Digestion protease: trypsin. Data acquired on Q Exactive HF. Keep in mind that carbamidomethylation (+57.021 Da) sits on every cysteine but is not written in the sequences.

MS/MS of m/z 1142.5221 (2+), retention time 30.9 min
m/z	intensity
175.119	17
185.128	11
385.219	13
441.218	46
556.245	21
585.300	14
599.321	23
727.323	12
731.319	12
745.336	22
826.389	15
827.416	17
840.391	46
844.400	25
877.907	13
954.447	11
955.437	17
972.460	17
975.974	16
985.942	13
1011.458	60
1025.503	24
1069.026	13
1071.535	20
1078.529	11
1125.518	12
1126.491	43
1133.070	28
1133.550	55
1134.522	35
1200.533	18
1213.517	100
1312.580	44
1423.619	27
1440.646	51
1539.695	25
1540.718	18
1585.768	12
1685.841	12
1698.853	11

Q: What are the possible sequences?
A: IAETDSQVQVSN[+0.9840]GNGNIDHER, 95%

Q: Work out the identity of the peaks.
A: 1213.517 (y11); 1011.458 (y9); 1440.646 (y13); 441.218 (y3); 840.391 (y7); 1312.580 (y12); 1126.491 (y10); 1423.619 (y13-NH3); 1539.695 (y14); 844.400 (b8); 745.336 (b7); 556.245 (y4); 1071.535 (b10); 972.460 (b9); 175.119 (y1); 955.437 (b9-NH3); 826.389 (b8-H2O); 985.942 (y18²⁺); 877.907 (y16²⁺); 727.323 (b7-H2O); 954.447 (y8); 185.128 (b2)